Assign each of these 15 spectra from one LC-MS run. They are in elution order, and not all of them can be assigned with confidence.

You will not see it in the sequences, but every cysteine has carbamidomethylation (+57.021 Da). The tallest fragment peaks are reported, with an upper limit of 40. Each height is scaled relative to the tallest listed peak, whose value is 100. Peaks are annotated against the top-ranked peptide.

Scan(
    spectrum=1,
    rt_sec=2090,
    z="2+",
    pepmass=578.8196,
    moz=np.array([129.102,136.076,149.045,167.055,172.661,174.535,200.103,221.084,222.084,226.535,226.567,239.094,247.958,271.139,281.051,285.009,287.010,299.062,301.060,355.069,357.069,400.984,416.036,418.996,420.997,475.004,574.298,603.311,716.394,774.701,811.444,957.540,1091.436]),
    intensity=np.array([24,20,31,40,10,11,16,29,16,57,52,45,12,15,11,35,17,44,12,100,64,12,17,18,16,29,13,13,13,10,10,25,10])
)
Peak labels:
ion	m/z
y5+	603.31
y6+	716.39
y9+	957.54
b2+	200.10
b3+	271.14
Assignment: AQAAVLAVEER (prob. 90%)
Monoisotopic mass: 1155.6248 Da; Measured neutral mass: 1155.625 Da

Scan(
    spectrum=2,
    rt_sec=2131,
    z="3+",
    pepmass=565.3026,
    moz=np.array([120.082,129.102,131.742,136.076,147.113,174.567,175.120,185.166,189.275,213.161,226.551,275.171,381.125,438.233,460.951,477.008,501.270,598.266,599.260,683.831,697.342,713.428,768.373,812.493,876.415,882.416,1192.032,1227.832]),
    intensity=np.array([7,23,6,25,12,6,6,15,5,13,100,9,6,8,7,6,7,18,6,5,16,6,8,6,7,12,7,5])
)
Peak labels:
ion	m/z
y1+	147.11
y3+	275.17
y4+	438.23
y5+	598.27
y6+	697.34
y7+	768.37
y8+	882.42
b2+	213.16
b7+	713.43
b8+	812.49
y1-H2O+	129.10
a2+	185.17
internal-CYG	381.13
imm. Y	136.08
Assignment: IVVKDSAVNAVCYGAK (prob. 99%)
Monoisotopic mass: 1692.8869 Da; Measured neutral mass: 1692.886 Da

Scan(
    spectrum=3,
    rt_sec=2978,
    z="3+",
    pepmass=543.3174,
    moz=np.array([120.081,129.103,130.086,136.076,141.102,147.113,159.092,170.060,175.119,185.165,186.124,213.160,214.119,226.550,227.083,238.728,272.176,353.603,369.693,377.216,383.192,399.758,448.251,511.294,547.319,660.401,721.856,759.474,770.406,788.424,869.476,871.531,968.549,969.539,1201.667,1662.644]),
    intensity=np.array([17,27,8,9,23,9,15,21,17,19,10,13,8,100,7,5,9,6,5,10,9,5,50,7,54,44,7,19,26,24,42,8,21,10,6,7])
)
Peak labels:
ion	m/z
y1+	175.12
y3+	377.22
y4+	448.25
y5+	547.32
y6+	660.40
y7+	759.47
b8+	770.41
b9+	869.48
b10+	968.55
internal-VI-CO	185.17
internal-VI	213.16
internal-PDAV	383.19
Assignment: TSGLKPDAVVIVATTR (prob. 90%)
Monoisotopic mass: 1626.9305 Da; Measured neutral mass: 1626.930 Da

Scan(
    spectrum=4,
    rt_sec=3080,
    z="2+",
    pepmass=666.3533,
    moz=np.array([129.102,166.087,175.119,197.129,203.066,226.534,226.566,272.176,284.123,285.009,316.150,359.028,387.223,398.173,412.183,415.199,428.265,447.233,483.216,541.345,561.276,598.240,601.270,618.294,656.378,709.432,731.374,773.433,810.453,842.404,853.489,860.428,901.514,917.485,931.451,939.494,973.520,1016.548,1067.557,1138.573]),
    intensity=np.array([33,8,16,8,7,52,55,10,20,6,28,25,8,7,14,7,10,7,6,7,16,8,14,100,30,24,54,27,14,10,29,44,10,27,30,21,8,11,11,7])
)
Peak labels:
ion	m/z
y1+	175.12
y7+	773.43
y7++	387.22
y9+	917.49
y10+	1016.55
b2+	203.07
b3+	316.15
y7-CH4SO+	709.43
y9-CH4SO+	853.49
Assignment: SDIVGSPVAAM[Oxidation]LR (prob. 90%)
Monoisotopic mass: 1330.6915 Da; Measured neutral mass: 1330.692 Da
Likely co-fragmented peptide: KIWLDPGEQAEIGNANSR (3+, m/z 666.67): b3+ 428.27, y4+ 447.23, y5+ 561.28, y6+ 618.29, b5+ 656.38, b7+ 810.45, b8+ 939.49, b9+ 1067.56

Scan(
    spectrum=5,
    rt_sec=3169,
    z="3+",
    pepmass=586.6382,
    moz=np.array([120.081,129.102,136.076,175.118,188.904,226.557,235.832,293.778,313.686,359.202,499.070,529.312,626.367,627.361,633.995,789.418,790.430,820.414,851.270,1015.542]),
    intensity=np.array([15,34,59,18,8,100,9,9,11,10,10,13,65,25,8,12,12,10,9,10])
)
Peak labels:
ion	m/z
y1+	175.12
y3+	359.20
y5+	529.31
y6+	626.37
y6++	313.69
y7+	789.42
imm. Y	136.08
Assignment: HIVLSGGSSMYPGLPSR (prob. 90%)
Monoisotopic mass: 1756.8930 Da; Measured neutral mass: 1756.893 Da

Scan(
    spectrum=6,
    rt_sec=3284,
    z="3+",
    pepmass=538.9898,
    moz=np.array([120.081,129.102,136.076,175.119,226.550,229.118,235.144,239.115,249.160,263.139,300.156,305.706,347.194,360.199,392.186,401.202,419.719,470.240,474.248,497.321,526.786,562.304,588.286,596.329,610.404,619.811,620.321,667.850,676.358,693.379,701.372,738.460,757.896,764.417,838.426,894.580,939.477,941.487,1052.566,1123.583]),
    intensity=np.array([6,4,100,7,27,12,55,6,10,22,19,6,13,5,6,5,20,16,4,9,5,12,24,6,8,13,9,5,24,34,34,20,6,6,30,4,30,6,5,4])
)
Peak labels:
ion	m/z
y1+	175.12
y6+	596.33
y7+	693.38
y7++	347.19
y8+	764.42
b4+	497.32
b4++	249.16
b5+	610.40
b5++	305.71
b6+	738.46
y7-NH3+	676.36
Assignment: RLNLLQLAPGGHLGR (prob. 99%)
Monoisotopic mass: 1613.9478 Da; Measured neutral mass: 1613.948 Da
Likely co-fragmented peptide: VYLDALTHLNNGQR (3+, m/z 538.62): b2+ 263.14, y3+ 360.20, y5+ 588.29, y6+ 701.37, y7+ 838.43, y8+ 939.48, y9+ 1052.57

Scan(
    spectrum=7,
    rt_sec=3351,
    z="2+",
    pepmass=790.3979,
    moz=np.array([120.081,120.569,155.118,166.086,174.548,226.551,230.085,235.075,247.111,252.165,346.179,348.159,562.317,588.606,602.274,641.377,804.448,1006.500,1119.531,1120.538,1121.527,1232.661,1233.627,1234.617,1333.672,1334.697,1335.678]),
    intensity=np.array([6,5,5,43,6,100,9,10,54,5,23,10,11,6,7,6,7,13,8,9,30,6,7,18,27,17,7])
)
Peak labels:
ion	m/z
y6+	562.32
y8+	804.45
y10+	1006.50
y11+	1121.53
y12+	1234.62
y13+	1333.67
b2+	247.11
b3+	346.18
Assignment: VM[Oxidation]VIDSDLEGSTGLK (prob. 90%)
Monoisotopic mass: 1578.7811 Da; Measured neutral mass: 1578.781 Da

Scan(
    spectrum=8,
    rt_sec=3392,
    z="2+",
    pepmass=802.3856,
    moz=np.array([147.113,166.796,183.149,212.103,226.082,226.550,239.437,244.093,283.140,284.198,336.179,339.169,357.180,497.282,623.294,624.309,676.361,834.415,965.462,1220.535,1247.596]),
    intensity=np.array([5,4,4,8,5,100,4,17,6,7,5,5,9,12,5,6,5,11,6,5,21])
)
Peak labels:
ion	m/z
y1+	147.11
y6+	676.36
y8+	834.42
y9+	965.46
y12+	1247.60
y12++	624.31
b2+	244.09
b3+	357.18
b2-H2O+	226.08
b3-H2O+	339.17
internal-PNA	283.14
Assignment: QDLPNAMSAAEITDK (prob. 90%)
Monoisotopic mass: 1602.7559 Da; Measured neutral mass: 1602.757 Da

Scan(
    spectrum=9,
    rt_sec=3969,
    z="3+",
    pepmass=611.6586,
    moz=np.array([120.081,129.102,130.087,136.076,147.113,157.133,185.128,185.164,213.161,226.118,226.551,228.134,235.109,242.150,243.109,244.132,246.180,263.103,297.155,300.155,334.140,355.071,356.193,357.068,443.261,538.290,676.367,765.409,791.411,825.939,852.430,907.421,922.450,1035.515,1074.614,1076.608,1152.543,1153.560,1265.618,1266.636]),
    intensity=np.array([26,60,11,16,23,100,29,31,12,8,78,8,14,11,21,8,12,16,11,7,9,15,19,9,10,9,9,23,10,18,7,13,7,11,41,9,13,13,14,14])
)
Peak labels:
ion	m/z
y1+	147.11
y7+	791.41
y8+	922.45
y10+	1152.54
y11+	1265.62
b2+	213.16
y1-H2O+	129.10
y1-NH3+	130.09
a2+	185.16
Assignment: VLNQILTEMDGMNVKK (prob. 90%)
Monoisotopic mass: 1831.9536 Da; Measured neutral mass: 1831.954 Da

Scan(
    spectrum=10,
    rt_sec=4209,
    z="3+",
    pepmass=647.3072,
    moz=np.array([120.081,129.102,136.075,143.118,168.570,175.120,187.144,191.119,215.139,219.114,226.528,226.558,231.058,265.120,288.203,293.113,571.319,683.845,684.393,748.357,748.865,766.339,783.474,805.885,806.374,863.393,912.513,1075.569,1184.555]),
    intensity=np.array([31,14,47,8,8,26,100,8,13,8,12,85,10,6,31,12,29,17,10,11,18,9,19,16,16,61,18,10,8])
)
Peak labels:
ion	m/z
y1+	175.12
y3++	219.11
y11++	683.85
y12++	748.36
y13++	805.89
y14++	863.39
b2+	215.14
a2+	187.14
imm. F	120.08
y12++ iso1	748.87
Assignment: TIDDEIEITEGMRFDR (prob. 90%)
Monoisotopic mass: 1938.8993 Da; Measured neutral mass: 1938.900 Da

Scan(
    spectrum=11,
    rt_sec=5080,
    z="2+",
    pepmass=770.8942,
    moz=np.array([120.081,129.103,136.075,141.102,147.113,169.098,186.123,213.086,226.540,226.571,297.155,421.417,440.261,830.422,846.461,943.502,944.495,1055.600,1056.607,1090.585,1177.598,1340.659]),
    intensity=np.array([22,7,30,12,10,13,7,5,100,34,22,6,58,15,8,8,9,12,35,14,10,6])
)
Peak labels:
ion	m/z
y4+	440.26
y7+	830.42
y8+	943.50
y9+	1090.59
y10+	1177.60
y11+	1340.66
imm. F	120.08
imm. Y	136.08
Assignment: LSYSFLQFDPAPR (prob. 99%)
Monoisotopic mass: 1539.7722 Da; Measured neutral mass: 1539.774 Da

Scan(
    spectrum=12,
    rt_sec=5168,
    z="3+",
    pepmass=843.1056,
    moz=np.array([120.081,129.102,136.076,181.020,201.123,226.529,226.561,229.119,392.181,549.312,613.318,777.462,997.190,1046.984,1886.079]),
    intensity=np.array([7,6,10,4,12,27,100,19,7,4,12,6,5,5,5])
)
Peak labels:
ion	m/z
y7+	777.46
b2+	229.12
b3+	392.18
y1-H2O+	129.10
a2+	201.12
imm. F	120.08
imm. Y	136.08
Assignment: VEYLGEEKTFSPQEISSMVLIK (prob. 60%)
Measured neutral mass: 2526.295 Da

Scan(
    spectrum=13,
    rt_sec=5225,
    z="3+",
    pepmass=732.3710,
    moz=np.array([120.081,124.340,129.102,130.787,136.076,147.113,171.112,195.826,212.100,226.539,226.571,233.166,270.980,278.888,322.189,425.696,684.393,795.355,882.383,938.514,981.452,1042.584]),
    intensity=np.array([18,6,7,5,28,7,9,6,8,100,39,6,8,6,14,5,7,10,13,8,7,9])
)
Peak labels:
ion	m/z
y2+	322.19
y7+	795.36
y8+	882.38
b2+	171.11
b9+	938.51
y9-CH4SO+	981.45
imm. F	120.08
imm. Y	136.08
Assignment: VAIICPNIGIVYSGM[Oxidation]GPDFR (prob. 90%)
Monoisotopic mass: 2194.0915 Da; Measured neutral mass: 2194.091 Da

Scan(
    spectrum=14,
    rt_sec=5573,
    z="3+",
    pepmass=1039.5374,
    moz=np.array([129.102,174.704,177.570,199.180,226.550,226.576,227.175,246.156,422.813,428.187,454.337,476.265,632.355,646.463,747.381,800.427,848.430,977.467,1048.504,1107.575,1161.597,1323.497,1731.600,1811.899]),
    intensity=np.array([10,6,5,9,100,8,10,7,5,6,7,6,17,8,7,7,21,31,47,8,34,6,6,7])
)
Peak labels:
ion	m/z
y2+	246.16
y4+	476.27
y6+	632.36
y7+	747.38
y8+	848.43
y9+	977.47
y10+	1048.50
y11+	1161.60
b2+	227.18
b4+	454.34
a2+	199.18
internal-NQQG	428.19
Assignment: IIVKIENQQGVDNFDEILAETDGVMVAR (prob. 90%)
Monoisotopic mass: 3115.5860 Da; Measured neutral mass: 3115.590 Da

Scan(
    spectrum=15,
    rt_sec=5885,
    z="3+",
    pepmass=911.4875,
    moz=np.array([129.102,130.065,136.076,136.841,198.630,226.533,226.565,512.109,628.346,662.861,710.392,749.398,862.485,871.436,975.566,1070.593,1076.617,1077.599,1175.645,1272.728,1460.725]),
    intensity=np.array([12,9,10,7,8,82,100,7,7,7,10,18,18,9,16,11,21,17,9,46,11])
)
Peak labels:
ion	m/z
y7+	749.40
y8+	862.49
y9+	975.57
y10+	1076.62
y12+	1272.73
y13++	710.39
b11+	1070.59
b15+	1460.73
Assignment: GTGKWTAIAALDAGM[Oxidation]PVTLIGEAVFAR (prob. 90%)
Monoisotopic mass: 2731.4367 Da; Measured neutral mass: 2731.441 Da

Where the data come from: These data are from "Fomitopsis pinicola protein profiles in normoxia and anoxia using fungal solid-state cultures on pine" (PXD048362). Sample organism: Fomitopsis pinicola. Protein cleavage by trypsin. Measurements were performed with Orbitrap Exploris 480 as the instrument.